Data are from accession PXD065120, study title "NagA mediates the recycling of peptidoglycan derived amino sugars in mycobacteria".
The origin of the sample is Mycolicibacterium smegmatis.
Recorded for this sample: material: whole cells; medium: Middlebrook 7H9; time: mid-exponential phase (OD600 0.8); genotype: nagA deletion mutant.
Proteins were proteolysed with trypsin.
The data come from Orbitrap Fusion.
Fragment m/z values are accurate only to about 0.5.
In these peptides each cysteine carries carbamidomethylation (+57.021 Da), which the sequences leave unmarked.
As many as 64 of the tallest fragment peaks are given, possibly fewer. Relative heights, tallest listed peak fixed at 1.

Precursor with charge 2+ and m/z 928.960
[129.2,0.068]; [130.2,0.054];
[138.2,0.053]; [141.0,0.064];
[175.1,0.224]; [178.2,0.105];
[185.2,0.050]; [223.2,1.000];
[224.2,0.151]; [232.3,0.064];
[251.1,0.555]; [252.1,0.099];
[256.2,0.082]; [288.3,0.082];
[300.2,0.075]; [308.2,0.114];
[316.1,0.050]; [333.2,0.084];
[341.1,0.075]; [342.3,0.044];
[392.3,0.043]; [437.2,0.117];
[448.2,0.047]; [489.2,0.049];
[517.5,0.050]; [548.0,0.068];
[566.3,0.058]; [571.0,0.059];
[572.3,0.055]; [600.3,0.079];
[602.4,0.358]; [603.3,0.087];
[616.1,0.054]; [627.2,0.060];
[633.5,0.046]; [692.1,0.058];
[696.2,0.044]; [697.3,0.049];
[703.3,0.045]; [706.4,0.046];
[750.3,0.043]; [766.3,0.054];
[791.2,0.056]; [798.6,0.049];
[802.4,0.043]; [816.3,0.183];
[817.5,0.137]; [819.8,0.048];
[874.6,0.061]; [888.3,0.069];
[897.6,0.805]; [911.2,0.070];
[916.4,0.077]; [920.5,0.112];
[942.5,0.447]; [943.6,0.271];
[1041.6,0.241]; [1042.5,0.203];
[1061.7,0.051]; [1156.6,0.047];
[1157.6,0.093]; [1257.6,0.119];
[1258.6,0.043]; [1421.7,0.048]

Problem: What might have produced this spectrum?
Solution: HIGEYTDVPAGDIGVGTR (confidence 0.99)

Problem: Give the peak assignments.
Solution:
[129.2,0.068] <?>; [130.2,0.054] <?>;
[138.2,0.053] <?>; [141.0,0.064] <?>;
[175.1,0.224] <y1>; [178.2,0.105] <?>;
[185.2,0.050] <?>; [223.2,1.000] <a2>;
[224.2,0.151] <?>; [232.3,0.064] <?>;
[251.1,0.555] <b2>; [252.1,0.099] <?>;
[256.2,0.082] <?>; [288.3,0.082] <?>;
[300.2,0.075] <?>; [308.2,0.114] <b3>;
[316.1,0.050] <y3-NH3>; [333.2,0.084] <y3>;
[341.1,0.075] <?>; [342.3,0.044] <?>;
[392.3,0.043] <?>; [437.2,0.117] <b4>;
[448.2,0.047] <?>; [489.2,0.049] <y5>;
[517.5,0.050] <?>; [548.0,0.068] <?>;
[566.3,0.058] <?>; [571.0,0.059] <?>;
[572.3,0.055] <a5>; [600.3,0.079] <b5>;
[602.4,0.358] <y6>; [603.3,0.087] <y6 M+1>;
[616.1,0.054] <?>; [627.2,0.060] <?>;
[633.5,0.046] <?>; [692.1,0.058] <?>;
[696.2,0.044] <?>; [697.3,0.049] <?>;
[703.3,0.045] <?>; [706.4,0.046] <?>;
[750.3,0.043] <?>; [766.3,0.054] <?>;
[791.2,0.056] <?>; [798.6,0.049] <?>;
[802.4,0.043] <?>; [816.3,0.183] <b7>;
[817.5,0.137] <?>; [819.8,0.048] <?>;
[874.6,0.061] <?>; [888.3,0.069] <?>;
[897.6,0.805] <?>; [911.2,0.070] <?>;
[916.4,0.077] <?>; [920.5,0.112] <?>;
[942.5,0.447] <y10>; [943.6,0.271] <y10 M+1>;
[1041.6,0.241] <y11>; [1042.5,0.203] <?>;
[1061.7,0.051] <?>; [1156.6,0.047] <y12>;
[1157.6,0.093] <?>; [1257.6,0.119] <y13>;
[1258.6,0.043] <y13 M+1>; [1421.7,0.048] <?>